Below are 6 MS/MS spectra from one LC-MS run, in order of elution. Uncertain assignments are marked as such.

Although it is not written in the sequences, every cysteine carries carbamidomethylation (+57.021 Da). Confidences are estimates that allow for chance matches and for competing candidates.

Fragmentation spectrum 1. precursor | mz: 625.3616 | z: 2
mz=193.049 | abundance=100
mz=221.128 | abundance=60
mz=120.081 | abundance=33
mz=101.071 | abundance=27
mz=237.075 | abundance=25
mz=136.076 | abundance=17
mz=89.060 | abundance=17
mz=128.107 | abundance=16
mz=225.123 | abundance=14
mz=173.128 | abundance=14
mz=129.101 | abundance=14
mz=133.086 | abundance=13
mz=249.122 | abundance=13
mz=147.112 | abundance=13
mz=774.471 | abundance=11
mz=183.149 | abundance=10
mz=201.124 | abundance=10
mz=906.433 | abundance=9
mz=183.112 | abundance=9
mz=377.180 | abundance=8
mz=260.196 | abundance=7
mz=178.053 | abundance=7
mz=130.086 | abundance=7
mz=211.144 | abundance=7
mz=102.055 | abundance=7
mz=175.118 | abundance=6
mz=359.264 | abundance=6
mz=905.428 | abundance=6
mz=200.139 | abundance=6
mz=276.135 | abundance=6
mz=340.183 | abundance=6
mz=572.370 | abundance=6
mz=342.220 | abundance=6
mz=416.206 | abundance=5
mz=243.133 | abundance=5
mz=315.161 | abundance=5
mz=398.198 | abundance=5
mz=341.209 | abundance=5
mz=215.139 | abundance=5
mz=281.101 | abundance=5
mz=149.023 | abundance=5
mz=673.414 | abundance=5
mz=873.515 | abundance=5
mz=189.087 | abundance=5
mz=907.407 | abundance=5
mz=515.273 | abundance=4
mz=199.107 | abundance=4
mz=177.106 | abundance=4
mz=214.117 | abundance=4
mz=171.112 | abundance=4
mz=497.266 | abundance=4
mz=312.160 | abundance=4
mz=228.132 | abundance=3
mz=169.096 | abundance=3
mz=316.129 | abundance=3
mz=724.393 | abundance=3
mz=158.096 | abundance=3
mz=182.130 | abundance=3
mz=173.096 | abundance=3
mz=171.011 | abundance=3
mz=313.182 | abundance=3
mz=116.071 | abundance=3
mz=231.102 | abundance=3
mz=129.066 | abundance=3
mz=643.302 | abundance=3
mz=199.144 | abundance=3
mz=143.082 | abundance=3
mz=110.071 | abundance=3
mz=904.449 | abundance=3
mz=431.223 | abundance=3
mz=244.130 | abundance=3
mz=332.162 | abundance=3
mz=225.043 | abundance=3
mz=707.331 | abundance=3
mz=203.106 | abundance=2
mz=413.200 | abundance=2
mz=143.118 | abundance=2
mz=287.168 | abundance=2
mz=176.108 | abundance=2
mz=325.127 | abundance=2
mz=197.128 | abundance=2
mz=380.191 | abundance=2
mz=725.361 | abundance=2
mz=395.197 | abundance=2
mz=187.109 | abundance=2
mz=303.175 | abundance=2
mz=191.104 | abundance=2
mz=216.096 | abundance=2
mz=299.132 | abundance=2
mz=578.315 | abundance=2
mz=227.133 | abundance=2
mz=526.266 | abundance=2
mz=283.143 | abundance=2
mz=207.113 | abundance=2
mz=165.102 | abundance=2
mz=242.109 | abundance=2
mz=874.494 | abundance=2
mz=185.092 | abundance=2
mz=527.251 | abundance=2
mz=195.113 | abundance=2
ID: TFQVTTGGVVLK
Confidence: 0.90
Specificity: one end was not made by the enzyme
Matched peaks:
| m/z | ion |
|---|---|
| 101.071 | immonium Q |
| 120.081 | immonium F |
| 129.101 | y1-H2O |
| 130.086 | y1-NH3 |
| 147.112 | y1 |
| 214.117 | int(GGV) |
| 216.096 | int(TGG) |
| 221.128 | a2 |
| 249.122 | b2 |
| 260.196 | y2 |
| 359.264 | y3 |
| 377.180 | b3 |
| 572.370 | y6 |
| 673.414 | y7 |
| 774.471 | y8 |

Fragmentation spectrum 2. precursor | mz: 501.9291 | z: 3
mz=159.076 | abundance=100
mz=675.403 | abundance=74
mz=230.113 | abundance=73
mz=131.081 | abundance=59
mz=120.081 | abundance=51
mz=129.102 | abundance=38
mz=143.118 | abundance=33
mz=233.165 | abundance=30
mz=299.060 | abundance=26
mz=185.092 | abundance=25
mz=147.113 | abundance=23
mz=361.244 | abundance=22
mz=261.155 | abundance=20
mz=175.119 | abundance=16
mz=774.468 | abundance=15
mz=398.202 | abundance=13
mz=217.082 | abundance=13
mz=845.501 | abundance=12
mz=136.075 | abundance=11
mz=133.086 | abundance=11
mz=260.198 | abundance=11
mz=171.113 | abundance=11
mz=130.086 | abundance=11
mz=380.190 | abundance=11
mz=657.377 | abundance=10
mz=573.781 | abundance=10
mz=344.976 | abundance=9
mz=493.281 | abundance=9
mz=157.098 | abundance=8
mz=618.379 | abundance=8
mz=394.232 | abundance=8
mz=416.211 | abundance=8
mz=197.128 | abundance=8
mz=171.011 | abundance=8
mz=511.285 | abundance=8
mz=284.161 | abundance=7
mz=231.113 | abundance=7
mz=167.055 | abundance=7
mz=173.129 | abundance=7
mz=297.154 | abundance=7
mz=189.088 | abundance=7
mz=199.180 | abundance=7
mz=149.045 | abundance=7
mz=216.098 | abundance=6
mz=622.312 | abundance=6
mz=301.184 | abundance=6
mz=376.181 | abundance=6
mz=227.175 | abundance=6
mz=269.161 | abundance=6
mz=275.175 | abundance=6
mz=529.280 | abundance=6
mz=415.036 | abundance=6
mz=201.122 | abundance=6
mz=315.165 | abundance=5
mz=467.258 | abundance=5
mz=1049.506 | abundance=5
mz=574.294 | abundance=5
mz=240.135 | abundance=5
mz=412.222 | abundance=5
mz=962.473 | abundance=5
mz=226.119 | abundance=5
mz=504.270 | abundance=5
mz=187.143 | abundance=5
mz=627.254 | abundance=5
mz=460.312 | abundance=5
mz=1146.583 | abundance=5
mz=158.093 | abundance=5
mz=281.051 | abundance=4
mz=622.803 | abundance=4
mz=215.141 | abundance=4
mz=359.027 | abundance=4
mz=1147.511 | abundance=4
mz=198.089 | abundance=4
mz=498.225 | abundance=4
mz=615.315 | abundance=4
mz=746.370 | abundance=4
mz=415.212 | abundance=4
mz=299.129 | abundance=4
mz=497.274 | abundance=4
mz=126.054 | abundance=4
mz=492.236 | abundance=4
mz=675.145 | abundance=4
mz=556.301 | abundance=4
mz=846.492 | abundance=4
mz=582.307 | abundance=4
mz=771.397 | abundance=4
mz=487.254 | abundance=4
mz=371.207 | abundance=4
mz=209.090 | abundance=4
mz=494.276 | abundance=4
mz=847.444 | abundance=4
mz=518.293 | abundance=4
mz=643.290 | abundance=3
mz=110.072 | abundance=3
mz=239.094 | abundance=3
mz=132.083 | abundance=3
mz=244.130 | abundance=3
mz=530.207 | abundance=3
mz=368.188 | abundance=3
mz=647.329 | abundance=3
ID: LFPPSSEELKDNK
Confidence: 0.99
Specificity: one end was not made by the enzyme
Matched peaks:
| m/z | ion |
|---|---|
| 120.081 | immonium F |
| 129.102 | y1-H2O |
| 130.086 | y1-NH3 |
| 131.081 | y2++ |
| 147.113 | y1 |
| 233.165 | a2 |
| 244.130 | y2-NH3 |
| 261.155 | b2 |
| 376.181 | y3 |
| 415.212 | y11+++ |
| 487.254 | y4-NH3 |
| 504.270 | y4 |
| 530.207 | int(PSSEE) |
| 573.781 | y10++ |
| 622.312 | b11++ |
| 643.290 | int(PSSEEL) |
| 962.473 | y8 |
| 1049.506 | y9 |

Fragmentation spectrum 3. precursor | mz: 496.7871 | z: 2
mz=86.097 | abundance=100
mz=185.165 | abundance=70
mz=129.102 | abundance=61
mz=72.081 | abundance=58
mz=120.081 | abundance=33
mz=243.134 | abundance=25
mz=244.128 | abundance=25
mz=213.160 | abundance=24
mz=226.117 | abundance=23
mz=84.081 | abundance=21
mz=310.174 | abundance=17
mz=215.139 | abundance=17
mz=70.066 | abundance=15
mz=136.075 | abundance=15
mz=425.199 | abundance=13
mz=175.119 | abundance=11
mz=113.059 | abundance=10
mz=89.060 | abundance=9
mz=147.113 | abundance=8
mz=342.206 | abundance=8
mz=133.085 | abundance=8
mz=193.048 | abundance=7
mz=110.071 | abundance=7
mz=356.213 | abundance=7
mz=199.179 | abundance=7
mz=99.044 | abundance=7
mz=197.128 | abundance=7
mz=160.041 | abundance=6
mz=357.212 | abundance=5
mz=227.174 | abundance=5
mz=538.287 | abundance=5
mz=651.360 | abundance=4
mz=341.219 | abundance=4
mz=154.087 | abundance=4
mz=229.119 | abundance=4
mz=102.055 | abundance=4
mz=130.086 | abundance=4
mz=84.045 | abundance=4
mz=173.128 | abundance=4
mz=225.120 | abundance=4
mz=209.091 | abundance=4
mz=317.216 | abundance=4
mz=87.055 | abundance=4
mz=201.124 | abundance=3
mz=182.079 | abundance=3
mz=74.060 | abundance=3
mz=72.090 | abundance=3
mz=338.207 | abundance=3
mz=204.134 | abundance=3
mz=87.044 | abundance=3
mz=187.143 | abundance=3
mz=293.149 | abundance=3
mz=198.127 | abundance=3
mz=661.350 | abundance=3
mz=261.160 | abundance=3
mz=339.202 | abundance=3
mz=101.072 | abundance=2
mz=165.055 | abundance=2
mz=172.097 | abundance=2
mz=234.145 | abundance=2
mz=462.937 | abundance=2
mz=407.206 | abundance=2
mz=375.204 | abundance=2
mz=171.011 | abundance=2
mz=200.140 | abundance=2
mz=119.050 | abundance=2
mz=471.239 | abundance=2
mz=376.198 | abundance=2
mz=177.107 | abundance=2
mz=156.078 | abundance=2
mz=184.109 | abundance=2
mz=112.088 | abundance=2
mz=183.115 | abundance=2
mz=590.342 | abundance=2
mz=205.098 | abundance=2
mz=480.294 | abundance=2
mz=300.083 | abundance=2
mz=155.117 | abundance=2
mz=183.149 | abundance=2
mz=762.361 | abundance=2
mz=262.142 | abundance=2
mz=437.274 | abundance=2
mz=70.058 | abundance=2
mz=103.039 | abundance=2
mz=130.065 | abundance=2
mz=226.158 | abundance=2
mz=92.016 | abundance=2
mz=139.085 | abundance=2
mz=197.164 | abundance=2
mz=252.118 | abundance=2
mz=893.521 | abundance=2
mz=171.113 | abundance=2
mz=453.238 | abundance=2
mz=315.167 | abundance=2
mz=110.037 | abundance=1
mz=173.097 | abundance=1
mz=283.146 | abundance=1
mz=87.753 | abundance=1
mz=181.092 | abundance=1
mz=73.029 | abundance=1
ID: VLELLDKY
Confidence: 0.70
Not ruled out: other, 0.30
Matched peaks:
| m/z | ion |
|---|---|
| 72.081 | immonium V |
| 84.045 | immonium E-H2O |
| 84.081 | immonium K-NH3 |
| 86.097 | immonium L/I |
| 102.055 | immonium E |
| 136.075 | immonium Y |
| 182.079 | y1 |
| 185.165 | a2 |
| 199.179 | int(LL-CO) |
| 201.124 | int(LD-CO) |
| 213.160 | b2 |
| 215.139 | int(LE-CO) |
| 225.120 | int(LE-H2O) |
| 227.174 | int(LL) |
| 229.119 | int(LD) |
| 243.134 | int(LE) |
| 244.128 | int(DK) |
| 293.149 | y2-NH3 |
| 310.174 | y2 |
| 338.207 | int(LEL-H2O) |
| 342.206 | b3 |
| 356.213 | int(LEL) |
| 357.212 | int(LDK) |
| 425.199 | y3 |
| 437.274 | b4-H2O |
| 471.239 | int(ELLD) |
| 538.287 | y4 |
| 651.360 | y5 |

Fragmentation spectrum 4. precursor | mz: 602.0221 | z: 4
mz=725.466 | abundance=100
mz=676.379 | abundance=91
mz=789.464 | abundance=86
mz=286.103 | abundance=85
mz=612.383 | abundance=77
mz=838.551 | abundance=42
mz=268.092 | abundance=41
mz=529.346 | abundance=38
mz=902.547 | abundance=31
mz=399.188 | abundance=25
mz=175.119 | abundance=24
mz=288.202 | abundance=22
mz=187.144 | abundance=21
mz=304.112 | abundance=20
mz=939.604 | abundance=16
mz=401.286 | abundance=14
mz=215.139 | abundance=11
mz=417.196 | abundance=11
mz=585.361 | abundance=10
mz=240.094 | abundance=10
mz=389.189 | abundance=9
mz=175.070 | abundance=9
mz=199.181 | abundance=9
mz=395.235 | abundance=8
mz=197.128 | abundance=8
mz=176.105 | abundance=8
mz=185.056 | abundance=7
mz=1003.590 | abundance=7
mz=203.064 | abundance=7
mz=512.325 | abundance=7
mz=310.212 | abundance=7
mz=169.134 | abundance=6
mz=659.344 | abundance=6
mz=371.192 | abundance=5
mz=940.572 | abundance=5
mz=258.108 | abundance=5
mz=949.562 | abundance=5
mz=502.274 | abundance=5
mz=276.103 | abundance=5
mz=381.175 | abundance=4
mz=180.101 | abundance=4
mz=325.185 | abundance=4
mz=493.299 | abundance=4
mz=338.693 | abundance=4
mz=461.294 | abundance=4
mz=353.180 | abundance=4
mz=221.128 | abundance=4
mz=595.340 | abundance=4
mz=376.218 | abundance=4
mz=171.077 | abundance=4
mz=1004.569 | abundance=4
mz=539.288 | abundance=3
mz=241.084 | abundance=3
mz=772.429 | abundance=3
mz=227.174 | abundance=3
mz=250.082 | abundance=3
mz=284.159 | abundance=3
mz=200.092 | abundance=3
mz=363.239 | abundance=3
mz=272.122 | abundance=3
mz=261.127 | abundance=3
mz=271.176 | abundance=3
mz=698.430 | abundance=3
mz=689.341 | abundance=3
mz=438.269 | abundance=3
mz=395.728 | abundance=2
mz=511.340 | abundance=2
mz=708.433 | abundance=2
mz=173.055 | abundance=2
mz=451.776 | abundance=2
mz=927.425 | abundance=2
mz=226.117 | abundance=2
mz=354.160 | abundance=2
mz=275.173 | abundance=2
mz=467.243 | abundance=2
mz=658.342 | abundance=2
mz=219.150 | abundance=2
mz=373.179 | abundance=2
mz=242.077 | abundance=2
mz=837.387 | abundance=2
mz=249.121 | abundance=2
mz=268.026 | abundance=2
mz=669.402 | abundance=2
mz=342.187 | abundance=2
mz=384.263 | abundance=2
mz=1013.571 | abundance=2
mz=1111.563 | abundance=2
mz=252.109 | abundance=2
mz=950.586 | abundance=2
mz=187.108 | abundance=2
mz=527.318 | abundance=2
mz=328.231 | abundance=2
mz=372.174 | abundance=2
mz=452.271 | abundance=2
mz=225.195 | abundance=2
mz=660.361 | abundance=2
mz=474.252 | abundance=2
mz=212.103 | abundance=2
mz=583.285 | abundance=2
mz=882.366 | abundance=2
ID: unidentified

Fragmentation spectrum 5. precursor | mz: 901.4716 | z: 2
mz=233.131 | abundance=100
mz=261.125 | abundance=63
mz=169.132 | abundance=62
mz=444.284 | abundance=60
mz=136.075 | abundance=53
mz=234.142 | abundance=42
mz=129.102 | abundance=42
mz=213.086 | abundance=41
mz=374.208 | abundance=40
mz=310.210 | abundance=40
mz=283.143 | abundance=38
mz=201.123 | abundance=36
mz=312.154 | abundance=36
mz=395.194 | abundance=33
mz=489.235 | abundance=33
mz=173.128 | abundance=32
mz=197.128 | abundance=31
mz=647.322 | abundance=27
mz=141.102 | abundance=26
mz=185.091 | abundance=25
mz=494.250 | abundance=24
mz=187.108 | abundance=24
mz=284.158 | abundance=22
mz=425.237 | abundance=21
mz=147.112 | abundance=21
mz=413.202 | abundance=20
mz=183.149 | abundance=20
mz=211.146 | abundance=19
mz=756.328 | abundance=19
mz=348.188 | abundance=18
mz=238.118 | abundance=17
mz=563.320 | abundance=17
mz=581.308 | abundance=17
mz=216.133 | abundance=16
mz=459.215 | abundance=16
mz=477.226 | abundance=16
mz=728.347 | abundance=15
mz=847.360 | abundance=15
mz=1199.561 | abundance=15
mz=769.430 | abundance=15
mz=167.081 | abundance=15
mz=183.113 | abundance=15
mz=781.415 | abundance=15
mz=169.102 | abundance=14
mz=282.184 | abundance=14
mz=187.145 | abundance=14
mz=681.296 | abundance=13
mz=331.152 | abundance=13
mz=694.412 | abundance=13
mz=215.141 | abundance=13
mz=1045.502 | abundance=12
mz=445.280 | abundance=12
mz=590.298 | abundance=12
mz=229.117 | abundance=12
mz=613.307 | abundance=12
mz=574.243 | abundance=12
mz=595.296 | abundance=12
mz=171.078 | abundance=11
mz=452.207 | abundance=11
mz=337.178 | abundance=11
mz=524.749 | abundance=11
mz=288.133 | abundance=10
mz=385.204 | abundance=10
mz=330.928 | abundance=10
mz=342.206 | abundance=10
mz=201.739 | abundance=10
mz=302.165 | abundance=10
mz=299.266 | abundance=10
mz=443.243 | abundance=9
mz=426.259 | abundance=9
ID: M(+15.99)LLDIFDENLHPLSK at M+1
Confidence: 0.90
From protein: Cyclin-Y (Ccny, Q8BGU5)
Matched peaks:
| m/z | ion |
|---|---|
| 129.102 | y1-H2O |
| 147.112 | y1 |
| 197.128 | b2-CH4SO |
| 216.133 | y2-H2O |
| 233.131 | a2 |
| 234.142 | y2 |
| 261.125 | b2 |
| 310.210 | b3-CH4SO |
| 374.208 | b3 |
| 425.237 | b4-CH4SO |
| 444.284 | y4 |
| 489.235 | b4 |
| 563.320 | y5-H2O |
| 694.412 | y6 |

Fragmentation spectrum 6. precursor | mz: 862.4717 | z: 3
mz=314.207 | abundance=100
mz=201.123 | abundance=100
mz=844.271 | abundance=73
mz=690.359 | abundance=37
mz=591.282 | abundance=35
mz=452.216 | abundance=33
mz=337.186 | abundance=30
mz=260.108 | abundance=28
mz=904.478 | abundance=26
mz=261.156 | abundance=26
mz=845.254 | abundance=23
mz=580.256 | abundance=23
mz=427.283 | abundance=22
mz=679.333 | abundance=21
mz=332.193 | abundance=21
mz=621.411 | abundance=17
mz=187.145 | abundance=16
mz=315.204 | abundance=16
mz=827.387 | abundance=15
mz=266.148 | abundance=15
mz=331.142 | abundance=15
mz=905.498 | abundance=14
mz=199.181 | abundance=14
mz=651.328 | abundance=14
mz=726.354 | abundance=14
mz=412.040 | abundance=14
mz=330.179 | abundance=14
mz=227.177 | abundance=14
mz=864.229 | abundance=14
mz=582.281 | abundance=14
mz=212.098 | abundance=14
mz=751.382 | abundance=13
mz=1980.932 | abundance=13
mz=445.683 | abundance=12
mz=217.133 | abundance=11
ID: TVLIFPPAADQVATGTVTIVCVANK
Confidence: 0.90
Specificity: one end was not made by the enzyme
Matched peaks:
| m/z | ion |
|---|---|
| 201.123 | b2 |
| 261.156 | y2 |
| 266.148 | int(PPA) |
| 314.207 | b3 |
| 331.142 | int(CVA) |
| 332.193 | y3 |
| 337.186 | int(PPAA) |
| 452.216 | int(PPAAD) |
| 591.282 | y5 |
| 690.359 | y6 |
| 904.478 | y8 |

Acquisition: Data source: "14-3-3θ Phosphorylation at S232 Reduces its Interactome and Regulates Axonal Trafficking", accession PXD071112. The biological source of the sample is Mus musculus. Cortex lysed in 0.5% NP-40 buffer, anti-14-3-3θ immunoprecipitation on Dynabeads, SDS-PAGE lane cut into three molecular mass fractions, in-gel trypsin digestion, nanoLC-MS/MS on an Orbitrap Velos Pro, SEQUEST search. Conditions of this sample: material: cerebral cortex; genotype: Cre control; sex: male; time: 3 months of age; extract: anti-14-3-3θ immunoprecipitation. Cleavage enzyme: trypsin. MS/MS on LTQ Orbitrap Velos, fragmentation by HCD.